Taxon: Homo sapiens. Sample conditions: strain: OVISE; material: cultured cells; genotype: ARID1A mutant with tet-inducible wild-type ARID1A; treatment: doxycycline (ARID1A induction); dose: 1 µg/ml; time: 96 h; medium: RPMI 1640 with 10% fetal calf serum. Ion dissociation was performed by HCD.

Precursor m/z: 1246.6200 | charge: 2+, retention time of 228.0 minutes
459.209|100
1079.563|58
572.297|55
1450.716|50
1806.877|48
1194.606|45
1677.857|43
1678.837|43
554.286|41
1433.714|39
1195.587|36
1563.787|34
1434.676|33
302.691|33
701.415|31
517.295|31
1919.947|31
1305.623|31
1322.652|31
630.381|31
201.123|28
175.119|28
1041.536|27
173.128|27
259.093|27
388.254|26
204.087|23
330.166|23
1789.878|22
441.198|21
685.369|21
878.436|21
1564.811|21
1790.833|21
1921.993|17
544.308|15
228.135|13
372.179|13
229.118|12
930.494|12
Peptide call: TVEEIIENLQQDGSSFALEQLK at M+1
Posterior probability: 90%
Modifications: none
Molecular formula: C108H175N27O40
Matched intensity: 80%
Bonds covered: 16 of 21
Protein's organism: Homo sapiens
Neutral mass: 2491.225 Da (M+1 peak)
Order not shown by the fragments: G13-F16, Q20-K22
Annotated peaks: 459.209 (b4), 1079.563 (y10), 572.297 (b5), 1450.716 (y13), 1806.877 (y16), 1194.606 (y11), 1677.857 (y15), 554.286 (b5-H2O), 1433.714 (y13-NH3), 1195.587 (y21^2+), 1563.787 (y14), 701.415 (y6), 517.295 (y4), 1919.947 (y17), 1305.623 (y12-NH3), 1322.652 (y12), 630.381 (y5), 201.123 (b2), 1041.536 (b9), 173.128 (a2), 259.093 (internal EE), 388.254 (y3), 330.166 (b3), 1789.878 (y16-NH3), 441.198 (b4-H2O), 685.369 (b6), 1790.833 (b16), 228.135 (internal NL), 229.118 (internal VE)